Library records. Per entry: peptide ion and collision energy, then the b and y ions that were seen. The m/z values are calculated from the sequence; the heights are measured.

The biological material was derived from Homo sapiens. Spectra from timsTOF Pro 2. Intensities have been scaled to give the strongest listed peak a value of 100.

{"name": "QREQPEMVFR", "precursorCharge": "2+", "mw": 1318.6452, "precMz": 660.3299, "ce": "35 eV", "mz": [285.167, 414.210, 542.268, 552.296, 768.363, 778.392, 998.472, 1035.493], "y": [41, 59, 100, 46, 26, 39, 24, 59], "assignment": ["b2", "b3", "b4", "y4", "b6", "y6", "b8", "y8"]}

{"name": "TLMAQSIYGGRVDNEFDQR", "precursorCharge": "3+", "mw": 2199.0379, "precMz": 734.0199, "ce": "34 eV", "mz": [215.139, 283.140, 303.178, 346.180, 417.217, 545.275, 565.273, 589.781, 618.292, 632.307, 646.803, 694.315, 728.334, 745.391, 784.876, 808.358, 828.392, 891.928, 892.422, 923.385, 927.940, 993.460, 1022.454, 1050.002, 1178.555, 1178.599], "y": [22, 25, 49, 44, 15, 5, 17, 35, 28, 25, 31, 19, 62, 5, 47, 33, 100, 22, 58, 11, 54, 87, 12, 5, 29, 13], "assignment": ["b2", "y4^2", "y2", "b3", "b4", "b5", "y4", "y9^2", "y10^2", "b6", "y11^2", "y5", "y12^2", "b7", "y13^2", "y6", "y14^2", "b16^2", "y15^2", "y7", "y16^2", "y17^2", "y8", "y18^2", "y9", "b11"]}

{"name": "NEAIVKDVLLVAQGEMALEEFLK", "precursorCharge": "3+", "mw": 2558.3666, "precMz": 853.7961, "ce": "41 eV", "mz": [244.093, 260.197, 315.130, 385.706, 407.265, 428.214, 435.240, 491.782, 527.282, 536.308, 548.324, 597.858, 633.377, 647.821, 655.377, 665.350, 725.917, 770.404, 778.435, 790.438, 849.472, 869.473, 895.492, 980.512, 982.557, 1095.641, 1109.555, 1150.596, 1166.576, 1194.709, 1265.746, 1294.635, 1365.672, 1393.805, 1464.740], "y": [27, 36, 68, 44, 45, 47, 35, 54, 18, 41, 85, 44, 32, 7, 9, 100, 35, 18, 10, 40, 65, 8, 29, 62, 51, 60, 51, 16, 77, 51, 47, 20, 40, 28, 36], "assignment": ["b2", "y2", "b3", "b7^2", "y3", "b4", "b8^2", "b9^2", "b5", "y4", "b10^2", "b11^2", "b12^2", "y11^2", "b6", "y5", "b14^2", "b7", "y6", "b15^2", "y7", "b8", "y16^2", "y8", "b9", "b10", "y9", "b21^2", "y10", "b11", "b12", "y11", "y12", "b13", "y13"]}

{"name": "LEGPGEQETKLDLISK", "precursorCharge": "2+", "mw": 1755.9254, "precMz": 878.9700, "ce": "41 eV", "mz": [300.155, 347.229, 460.313, 583.272, 711.331, 1046.609, 1457.785, 1523.795], "y": [33, 67, 100, 85, 70, 88, 33, 70], "assignment": ["b3", "y3", "y4", "b6", "b7", "y9", "y13", "b14"]}

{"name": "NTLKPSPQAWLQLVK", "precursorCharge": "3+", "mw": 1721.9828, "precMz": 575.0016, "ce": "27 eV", "mz": [359.265, 369.711, 433.740, 487.324, 541.821, 562.298, 600.408, 633.864, 641.362, 738.414, 754.453, 786.487, 857.524, 866.473, 937.510, 1082.636], "y": [62, 11, 18, 100, 41, 74, 38, 65, 28, 76, 35, 15, 24, 44, 14, 11], "assignment": ["y3", "b7^2", "b8^2", "y4", "y9^2", "b10^2", "y5", "y11^2", "b6", "b7", "y13^2", "y6", "y7", "b8", "b9", "y9"]}